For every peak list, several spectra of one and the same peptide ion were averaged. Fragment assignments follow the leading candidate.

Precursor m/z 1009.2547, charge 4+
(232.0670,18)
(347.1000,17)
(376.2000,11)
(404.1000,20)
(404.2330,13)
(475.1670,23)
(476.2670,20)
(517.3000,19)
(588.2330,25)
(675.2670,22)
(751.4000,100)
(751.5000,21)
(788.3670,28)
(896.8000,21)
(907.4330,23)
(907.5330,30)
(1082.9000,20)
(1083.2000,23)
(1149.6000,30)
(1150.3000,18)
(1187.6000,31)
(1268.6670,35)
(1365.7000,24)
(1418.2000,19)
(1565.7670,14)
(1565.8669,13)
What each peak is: b2 232.07, b3 347.10, y6(2+) 376.20, y3 404.23, b4 475.17, int(PHIQ) 476.27, y4 517.30, b5 588.23, b6 675.27, y6 751.40, b7 788.37, y26(3+) 896.80, y8 907.53, y32(3+) 1082.90, y34(3+) 1149.60, y12 1365.70, y27(2+) 1418.20, y14 1565.87
What it could be:
#1 AC(cam)DQLSLGVAAIFGPSHSSSANAVQSIC(cam)NALGVPHIQTR [fairly confident, 90%]
Modified residues: carbamidomethylation on C2 and carbamidomethylation on C28
Source protein: Glutamate receptor ionotropic, kainate 2 (Grik2, P42260)
Residues: 95-133
Protein's organism: Rattus norvegicus

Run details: Sampled organism(s): Rattus norvegicus. Method used for fragmentation: CID.